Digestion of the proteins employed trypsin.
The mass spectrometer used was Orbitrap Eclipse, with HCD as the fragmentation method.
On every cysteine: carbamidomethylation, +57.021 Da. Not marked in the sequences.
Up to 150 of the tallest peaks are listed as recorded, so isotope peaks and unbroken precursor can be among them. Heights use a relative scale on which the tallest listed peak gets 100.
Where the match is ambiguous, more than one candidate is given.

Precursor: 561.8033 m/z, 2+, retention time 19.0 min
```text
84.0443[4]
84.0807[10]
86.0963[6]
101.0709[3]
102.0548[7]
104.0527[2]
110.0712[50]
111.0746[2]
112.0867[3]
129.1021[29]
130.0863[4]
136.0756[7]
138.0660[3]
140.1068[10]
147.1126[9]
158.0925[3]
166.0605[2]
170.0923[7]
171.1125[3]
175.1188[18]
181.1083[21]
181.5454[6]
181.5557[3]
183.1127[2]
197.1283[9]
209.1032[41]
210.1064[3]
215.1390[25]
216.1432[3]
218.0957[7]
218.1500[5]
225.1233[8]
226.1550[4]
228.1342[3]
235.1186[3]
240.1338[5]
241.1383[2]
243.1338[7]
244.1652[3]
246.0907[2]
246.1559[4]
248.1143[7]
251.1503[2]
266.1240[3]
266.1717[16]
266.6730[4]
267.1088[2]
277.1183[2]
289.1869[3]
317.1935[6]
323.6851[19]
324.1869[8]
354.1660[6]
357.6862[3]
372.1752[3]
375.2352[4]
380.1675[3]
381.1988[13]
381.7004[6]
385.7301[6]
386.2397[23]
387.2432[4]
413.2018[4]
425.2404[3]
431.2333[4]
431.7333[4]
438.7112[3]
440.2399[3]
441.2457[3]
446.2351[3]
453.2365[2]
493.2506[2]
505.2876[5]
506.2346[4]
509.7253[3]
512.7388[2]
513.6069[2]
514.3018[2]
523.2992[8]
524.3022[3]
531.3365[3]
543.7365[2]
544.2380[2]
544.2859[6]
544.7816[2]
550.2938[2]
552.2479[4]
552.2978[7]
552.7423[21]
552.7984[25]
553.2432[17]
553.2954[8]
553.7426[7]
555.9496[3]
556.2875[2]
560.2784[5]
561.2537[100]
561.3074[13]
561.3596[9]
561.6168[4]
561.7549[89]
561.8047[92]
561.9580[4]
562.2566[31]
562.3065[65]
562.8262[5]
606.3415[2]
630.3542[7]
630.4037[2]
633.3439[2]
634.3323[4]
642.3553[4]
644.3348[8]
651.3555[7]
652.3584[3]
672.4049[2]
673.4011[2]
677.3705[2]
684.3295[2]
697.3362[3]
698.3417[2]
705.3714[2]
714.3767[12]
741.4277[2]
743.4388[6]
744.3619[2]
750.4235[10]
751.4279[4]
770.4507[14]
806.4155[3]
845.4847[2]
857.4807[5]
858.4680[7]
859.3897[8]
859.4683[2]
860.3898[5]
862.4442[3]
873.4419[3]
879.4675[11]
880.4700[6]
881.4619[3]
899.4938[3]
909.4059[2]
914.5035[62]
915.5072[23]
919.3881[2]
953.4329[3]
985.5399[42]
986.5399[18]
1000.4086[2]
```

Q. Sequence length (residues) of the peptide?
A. 10 residues.

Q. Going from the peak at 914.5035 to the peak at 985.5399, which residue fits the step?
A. The gap comes to 71.0364. The residue that fits is alanine (A), residue mass 71.0371.

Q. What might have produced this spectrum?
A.
- HAGNIK[+56.0262]EAAR (90%)

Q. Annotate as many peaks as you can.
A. 561.8047 -> parent++ | 562.3065 -> parent++ 13C | 914.5035 -> y8 | 110.0712 -> immonium H | 985.5399 -> y9 | 209.1032 -> b2 | 552.7984 -> parent-H2O++ | 915.5072 -> y8 13C | 181.1083 -> a2 | 175.1188 -> y1 | 986.5399 -> y9 13C | 553.2954 -> parent-H2O++ 13C | 102.0548 -> immonium E | 630.3542 -> y5 | 248.1143 -> b3-H2O | 317.1935 -> y3 | 743.4388 -> y6 | 86.0963 -> immonium L/I | 857.4807 -> y7 | 84.0443 -> immonium E-H2O | 246.1559 -> y2 | 446.2351 -> y4 | 380.1675 -> b4 | 112.0867 -> immonium R-NH3 | 210.1064 -> b2 13C | 158.0925 -> y1-NH3 | 266.1240 -> b3 | 806.4155 -> b7 | 493.2506 -> b5 | 111.0746 -> immonium H 13C | 677.3705 -> b6

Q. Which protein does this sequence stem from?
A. N-alpha-acetyltransferase 15, NatA auxiliary subunit (NAA15, Q9BXJ9, Homo sapiens), residues 420 to 429.

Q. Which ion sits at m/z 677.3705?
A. The ion b6 gives the peak at m/z 677.3705; it corresponds to the first 6 residues (HAGNIK), charge 1+.

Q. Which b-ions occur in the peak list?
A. b2, b3, b4, b5, b6 and b7.

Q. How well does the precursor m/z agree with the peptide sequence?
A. Error in ppm: -1.9 (calculated m/z 561.8044).